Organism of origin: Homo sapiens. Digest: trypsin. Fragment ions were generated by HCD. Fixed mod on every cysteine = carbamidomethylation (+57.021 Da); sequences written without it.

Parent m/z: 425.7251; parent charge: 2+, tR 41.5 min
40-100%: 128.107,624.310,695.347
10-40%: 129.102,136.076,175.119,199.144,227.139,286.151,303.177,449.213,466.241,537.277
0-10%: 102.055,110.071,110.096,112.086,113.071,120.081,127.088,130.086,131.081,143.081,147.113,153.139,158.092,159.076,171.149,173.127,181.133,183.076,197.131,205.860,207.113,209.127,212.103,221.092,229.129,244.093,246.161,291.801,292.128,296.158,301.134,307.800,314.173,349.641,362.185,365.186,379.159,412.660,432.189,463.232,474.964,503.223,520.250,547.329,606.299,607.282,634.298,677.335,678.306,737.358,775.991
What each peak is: y1 (175.119); y3 (303.177); y4 (466.241); y5 (537.277); y6 (624.310); y7 (695.347); b2 (227.139); b3 (314.173); y1-NH3 (158.092); y2-NH3 (229.129); y3-NH3 (286.151); y4-NH3 (449.213); y5-NH3 (520.250); y6-H2O (606.299); y6-NH3 (607.282); y7-H2O (677.335); b2-H2O (209.127); b3-H2O (296.158); a1 (128.107); a2 (199.144); internal-AS-CO (131.081); internal-AS (159.076); internal-YG (221.092); internal-AYG (292.128); internal-SAYG (379.159); immonium R-NH3 (112.086); immonium Y (136.076)
Candidate sequences:
1) (ac)-LASAYGAR - almost certain
Mods: acetylation on the N-terminus
Chemical formula: C37H59N11O12
Theoretical neutral mass: 849.4345 Da
Share of listed intensity explained: 82%
Bond coverage: 6 of 7
Precursor neutral mass: 849.436 Da